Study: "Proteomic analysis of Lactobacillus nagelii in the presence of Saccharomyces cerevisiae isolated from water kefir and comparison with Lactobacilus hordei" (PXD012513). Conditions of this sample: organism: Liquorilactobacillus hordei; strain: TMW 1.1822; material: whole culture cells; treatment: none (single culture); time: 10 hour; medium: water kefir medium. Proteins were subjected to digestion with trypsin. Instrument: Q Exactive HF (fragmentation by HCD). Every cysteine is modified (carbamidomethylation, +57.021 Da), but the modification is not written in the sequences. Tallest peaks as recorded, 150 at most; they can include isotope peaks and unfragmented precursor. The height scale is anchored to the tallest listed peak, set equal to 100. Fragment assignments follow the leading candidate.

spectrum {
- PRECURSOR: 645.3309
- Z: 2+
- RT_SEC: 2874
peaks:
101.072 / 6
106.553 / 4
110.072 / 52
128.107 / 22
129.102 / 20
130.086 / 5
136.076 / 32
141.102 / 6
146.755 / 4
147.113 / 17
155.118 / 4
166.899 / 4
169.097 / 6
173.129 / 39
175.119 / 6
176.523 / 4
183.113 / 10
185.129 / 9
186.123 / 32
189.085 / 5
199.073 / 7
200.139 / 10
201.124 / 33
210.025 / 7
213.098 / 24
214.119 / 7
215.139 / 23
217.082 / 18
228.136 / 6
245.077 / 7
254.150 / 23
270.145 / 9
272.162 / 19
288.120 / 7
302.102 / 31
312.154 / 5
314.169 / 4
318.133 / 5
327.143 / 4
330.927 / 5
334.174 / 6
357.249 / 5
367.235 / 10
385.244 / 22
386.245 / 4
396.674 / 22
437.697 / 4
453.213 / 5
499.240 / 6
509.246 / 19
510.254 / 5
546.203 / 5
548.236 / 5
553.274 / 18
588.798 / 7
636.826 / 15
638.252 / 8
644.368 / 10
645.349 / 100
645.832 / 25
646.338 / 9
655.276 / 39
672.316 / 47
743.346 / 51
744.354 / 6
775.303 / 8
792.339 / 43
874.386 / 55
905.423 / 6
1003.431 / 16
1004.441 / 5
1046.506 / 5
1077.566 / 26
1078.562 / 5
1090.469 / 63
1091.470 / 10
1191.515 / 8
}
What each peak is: 213.098 is y2 | 327.143 is y3 | 655.276 is y7 | 792.339 is y8 | 396.674 is y8++ | 905.423 is y9 | 453.213 is y9++ | 553.274 is y11++ | 588.798 is y12++ | 185.129 is b2 | 272.162 is b3 | 385.244 is b4 | 1077.566 is b11 | 638.252 is y7-NH3 | 775.303 is y8-NH3 | 254.150 is b3-H2O | 367.235 is b4-H2O | 357.249 is a4 | 636.826 is precursor-NH3++ | 110.072 is H immonium | 386.245 is b4 M+1 | 1078.562 is b11 M+1
Peptide call: IASLLHGGDVNHG
Estimated probability: 99%
Next best: -
Modified residues: none
Precursor error: -4.0 ppm
Matched intensity: 30%
Cleavages seen: 8 of 12
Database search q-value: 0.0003
Neutral mass: 1288.647 Da